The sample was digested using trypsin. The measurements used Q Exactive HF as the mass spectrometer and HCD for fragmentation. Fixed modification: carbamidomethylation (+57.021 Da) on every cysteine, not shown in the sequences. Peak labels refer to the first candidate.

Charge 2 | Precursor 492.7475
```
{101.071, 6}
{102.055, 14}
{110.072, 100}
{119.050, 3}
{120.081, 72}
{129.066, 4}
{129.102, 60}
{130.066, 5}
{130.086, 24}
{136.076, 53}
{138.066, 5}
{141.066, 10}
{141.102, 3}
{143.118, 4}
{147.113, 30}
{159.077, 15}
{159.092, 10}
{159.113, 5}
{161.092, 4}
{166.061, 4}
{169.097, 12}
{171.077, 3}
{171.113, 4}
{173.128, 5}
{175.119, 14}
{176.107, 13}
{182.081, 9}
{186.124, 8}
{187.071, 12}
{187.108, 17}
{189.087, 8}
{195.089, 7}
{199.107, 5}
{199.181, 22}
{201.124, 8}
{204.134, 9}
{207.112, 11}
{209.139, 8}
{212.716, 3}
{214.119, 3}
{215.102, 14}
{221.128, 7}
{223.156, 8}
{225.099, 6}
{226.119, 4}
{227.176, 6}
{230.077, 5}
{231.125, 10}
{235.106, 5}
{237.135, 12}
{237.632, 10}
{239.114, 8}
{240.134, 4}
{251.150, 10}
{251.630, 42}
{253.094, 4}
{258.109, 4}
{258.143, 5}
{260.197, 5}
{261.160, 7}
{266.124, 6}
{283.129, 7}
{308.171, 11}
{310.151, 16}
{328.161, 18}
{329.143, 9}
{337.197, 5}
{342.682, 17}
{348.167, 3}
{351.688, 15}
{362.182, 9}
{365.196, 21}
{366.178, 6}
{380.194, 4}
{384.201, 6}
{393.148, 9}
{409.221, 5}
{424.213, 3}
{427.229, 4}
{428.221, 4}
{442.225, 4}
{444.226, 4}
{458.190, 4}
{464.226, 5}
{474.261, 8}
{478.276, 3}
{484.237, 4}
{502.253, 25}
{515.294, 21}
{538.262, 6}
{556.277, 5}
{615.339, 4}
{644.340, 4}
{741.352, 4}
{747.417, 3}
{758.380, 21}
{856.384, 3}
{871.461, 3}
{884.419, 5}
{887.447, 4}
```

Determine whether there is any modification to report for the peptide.
No, none to report.

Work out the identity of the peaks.
| m/z | ion |
|---|---|
| 110.072 | Imm-H |
| 136.076 | Imm-Y |
| 182.081 | y1 |
| 195.089 | b2 |
| 251.630 | b5 2+ |
| 266.124 | b3 |
| 283.129 | y2 |
| 308.171 | b6 2+ |
| 337.197 | a4 |
| 342.682 | b7-H2O 2+ |
| 351.688 | b7 2+ |
| 365.196 | b4 |
| 484.237 | parent-NH3 2+ |
| 502.253 | b5 |
| 615.339 | b6 |

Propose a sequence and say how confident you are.
HGAVHLSTY, very high, 99%

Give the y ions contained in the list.
y1 and y2.

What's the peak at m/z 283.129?
m/z 283.129 is y2: the last 2 residues (TY), charge 1+.